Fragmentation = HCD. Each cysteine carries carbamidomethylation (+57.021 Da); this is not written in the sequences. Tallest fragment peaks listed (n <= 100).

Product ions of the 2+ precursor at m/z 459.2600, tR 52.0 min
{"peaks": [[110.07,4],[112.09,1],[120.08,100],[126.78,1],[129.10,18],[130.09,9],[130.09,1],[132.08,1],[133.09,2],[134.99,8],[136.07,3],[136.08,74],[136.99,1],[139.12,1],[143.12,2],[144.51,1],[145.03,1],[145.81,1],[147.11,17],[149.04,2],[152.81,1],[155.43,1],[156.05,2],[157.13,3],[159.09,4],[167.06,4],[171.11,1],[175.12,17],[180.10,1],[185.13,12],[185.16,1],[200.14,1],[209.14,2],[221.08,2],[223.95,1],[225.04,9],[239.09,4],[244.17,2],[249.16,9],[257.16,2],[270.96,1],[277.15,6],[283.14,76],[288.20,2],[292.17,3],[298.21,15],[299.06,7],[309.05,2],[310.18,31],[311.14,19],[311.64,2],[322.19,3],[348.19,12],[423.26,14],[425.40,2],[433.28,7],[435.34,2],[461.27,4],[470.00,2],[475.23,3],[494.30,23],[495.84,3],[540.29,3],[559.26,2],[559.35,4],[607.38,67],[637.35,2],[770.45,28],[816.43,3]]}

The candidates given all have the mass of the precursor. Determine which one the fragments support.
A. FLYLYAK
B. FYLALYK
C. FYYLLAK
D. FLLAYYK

Option B. In terms of matched b and y ions, the counts are 3 for A, 7 for B, 4 for C and 3 for D.

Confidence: 99%
Assignments:
147.11,y1
310.18,y2
423.26,y3
494.30,y4
607.38,y5
770.45,y6
311.14,b2
129.10,y1-H2O
130.09,y1-NH3
292.17,y2-H2O
283.14,a2
157.13,int LA-CO
185.13,int LA
249.16,int YL-CO
277.15,int YL
298.21,int LAL
348.19,int YLA
461.27,int YLAL
120.08,Imm-F
136.08,Imm-Y